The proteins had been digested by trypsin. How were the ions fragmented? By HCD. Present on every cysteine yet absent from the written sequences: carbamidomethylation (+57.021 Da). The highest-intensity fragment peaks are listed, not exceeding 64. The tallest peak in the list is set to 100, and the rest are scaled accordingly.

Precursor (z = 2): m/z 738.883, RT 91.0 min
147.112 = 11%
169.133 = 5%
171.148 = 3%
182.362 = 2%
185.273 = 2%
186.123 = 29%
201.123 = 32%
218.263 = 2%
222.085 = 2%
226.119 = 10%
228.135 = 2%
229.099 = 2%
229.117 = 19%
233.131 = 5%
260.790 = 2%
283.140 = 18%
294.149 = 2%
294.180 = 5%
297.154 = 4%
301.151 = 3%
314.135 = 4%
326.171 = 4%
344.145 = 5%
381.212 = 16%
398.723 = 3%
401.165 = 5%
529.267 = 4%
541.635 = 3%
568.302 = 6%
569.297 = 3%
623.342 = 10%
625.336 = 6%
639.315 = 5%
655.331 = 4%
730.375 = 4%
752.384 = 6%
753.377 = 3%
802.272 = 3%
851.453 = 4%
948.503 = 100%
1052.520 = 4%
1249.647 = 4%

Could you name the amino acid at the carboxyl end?
It is lysine (K).

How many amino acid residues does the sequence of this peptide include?
Residue count: 13.

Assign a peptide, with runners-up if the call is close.
#1 DLDGKPVELESFK (very strong, 99%)

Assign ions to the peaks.
y1+ 147.112, int GK 186.123, a2+ 201.123, b2+ 229.117, y2+ 294.180, int DGK 301.151, int PVE 326.171, b3+ 344.145, y3+ 381.212, b4+ 401.165, b5+ 529.267, y5+ 623.342, int PVELES 655.331, precursor-NH3++ 730.375, y6+ 752.384, y7+ 851.453, y8+ 948.503

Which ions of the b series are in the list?
b2, b3, b4 and b5.